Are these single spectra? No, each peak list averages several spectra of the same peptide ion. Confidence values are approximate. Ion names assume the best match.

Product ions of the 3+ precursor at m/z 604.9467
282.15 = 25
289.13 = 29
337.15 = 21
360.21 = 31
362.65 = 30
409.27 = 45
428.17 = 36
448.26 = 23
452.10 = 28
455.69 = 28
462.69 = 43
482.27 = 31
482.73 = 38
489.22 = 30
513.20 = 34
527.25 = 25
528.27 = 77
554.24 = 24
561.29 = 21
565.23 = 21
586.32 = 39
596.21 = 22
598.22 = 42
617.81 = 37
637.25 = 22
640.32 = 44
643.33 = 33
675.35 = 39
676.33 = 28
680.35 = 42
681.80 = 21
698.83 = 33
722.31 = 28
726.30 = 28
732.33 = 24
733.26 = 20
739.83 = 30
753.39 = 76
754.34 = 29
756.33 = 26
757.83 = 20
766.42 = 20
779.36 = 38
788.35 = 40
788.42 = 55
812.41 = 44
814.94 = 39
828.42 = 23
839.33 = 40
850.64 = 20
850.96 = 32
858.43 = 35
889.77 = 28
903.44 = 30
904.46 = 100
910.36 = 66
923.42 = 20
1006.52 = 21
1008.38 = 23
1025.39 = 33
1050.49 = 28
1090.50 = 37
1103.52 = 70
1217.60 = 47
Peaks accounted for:
- 596.21: y4
- 362.65: y5²⁺ +K
- 839.33: y6 +D
- 910.36: y7 +A
- 455.69: y7²⁺
- 1025.39: y8 +D
- 513.20: y8²⁺
- 528.27: b4
- 675.35: b5 +F
- 788.42: b6 +L
- 903.44: b7 +D
- 1217.60: b10 +ADK
- 289.13: y2-H2O
- 1008.38: y8-NH3
Rank 1: ERLEFLDADKC[+57.0215]EC[+57.0215]K 99%
Chemical formula: C75H121N21O27S2
Calculated mass: 1811.8182 Da

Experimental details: This one is from Zea mays. Dissociation method: CID.